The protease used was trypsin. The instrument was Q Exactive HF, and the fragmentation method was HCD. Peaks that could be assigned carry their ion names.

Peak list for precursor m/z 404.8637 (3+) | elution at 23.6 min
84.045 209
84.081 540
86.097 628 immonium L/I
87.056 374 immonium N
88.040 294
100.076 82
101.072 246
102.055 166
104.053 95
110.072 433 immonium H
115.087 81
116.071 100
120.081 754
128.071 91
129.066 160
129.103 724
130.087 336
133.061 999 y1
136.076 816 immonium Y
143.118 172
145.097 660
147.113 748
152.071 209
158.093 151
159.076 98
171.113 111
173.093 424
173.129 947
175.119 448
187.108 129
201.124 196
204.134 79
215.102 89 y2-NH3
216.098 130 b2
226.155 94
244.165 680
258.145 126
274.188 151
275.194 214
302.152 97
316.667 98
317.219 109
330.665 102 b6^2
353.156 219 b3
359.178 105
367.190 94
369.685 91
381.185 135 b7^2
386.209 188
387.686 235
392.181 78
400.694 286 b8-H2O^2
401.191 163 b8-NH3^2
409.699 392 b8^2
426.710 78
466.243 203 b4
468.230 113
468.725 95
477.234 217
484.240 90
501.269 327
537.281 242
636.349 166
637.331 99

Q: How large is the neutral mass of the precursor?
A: 1211.569 Da, i.e. (m/z − 1.00728) × 3.

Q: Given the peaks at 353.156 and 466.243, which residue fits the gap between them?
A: The two peaks differ by 113.087; this matches leucine or isoleucine (L/I), residue mass 113.084.

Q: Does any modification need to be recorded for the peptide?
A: No reportable modification.

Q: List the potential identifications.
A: TNHIGHTGYVN (prob. 0.99)